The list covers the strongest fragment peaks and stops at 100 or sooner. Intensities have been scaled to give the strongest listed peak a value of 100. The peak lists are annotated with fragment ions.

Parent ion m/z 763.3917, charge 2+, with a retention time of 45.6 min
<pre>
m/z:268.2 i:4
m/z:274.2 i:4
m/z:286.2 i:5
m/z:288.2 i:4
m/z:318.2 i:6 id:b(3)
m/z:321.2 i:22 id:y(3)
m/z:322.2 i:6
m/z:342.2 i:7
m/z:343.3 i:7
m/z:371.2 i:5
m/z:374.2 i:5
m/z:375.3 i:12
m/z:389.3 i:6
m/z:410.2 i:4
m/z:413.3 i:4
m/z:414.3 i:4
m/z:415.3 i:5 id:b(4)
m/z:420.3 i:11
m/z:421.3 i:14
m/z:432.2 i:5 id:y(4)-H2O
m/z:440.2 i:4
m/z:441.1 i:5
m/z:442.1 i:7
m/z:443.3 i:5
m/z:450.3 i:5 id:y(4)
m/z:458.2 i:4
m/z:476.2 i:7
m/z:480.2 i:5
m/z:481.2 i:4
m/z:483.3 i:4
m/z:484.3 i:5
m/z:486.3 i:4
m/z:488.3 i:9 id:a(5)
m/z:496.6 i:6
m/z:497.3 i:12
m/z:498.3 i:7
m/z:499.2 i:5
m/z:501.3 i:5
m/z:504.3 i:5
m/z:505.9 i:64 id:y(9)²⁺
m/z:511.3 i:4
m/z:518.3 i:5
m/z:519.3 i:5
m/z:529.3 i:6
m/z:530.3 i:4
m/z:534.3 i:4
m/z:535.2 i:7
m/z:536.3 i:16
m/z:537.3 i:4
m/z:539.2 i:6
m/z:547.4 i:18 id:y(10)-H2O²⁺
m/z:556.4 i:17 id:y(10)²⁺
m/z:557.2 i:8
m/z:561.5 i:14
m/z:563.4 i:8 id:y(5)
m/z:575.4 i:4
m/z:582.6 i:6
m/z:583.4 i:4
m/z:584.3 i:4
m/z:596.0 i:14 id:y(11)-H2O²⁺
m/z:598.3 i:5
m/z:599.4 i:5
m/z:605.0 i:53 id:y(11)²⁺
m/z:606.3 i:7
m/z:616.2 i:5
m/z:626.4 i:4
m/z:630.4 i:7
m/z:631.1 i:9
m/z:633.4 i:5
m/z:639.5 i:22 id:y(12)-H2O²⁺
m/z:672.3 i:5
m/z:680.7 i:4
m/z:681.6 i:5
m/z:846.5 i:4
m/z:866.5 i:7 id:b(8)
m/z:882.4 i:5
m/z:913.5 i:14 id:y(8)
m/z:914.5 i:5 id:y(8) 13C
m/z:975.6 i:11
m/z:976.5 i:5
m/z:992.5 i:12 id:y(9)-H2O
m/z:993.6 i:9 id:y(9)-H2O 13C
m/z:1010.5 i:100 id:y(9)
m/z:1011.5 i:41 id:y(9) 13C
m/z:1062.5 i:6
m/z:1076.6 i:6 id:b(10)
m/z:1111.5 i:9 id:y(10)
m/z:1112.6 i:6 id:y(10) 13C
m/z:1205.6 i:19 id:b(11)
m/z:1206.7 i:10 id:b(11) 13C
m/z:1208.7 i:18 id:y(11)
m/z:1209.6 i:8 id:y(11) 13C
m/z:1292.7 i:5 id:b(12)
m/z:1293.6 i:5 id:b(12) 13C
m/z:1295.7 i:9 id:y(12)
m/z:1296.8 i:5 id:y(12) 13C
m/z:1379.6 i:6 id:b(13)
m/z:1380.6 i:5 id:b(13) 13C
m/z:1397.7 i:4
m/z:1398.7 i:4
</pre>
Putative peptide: TESPTPPRPLESSK (fairly confident)
Modifications: none | Formula: C65H108N18O24 | Calculated monoisotopic mass: 1524.7784 Da | Backbone bonds with an ion: 11 of 13 | From protein: Outer membrane protein beta-barrel domain-containing protein (Bd3226, Q6MID6) | Precursor neutral mass: 1524.769 Da

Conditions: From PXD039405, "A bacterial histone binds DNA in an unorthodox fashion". Sample details: organism: Bdellovibrio bacteriovorus; material: cells; extract: sucrose gradient top fraction (soluble cytosolic proteins); method: LTQ Orbitrap Velos, CID, 120 min stepped gradient. Cleaved with trypsin. The peptide ions were fragmented by CID. Expect fragment mass errors of up to 0.5 m/z.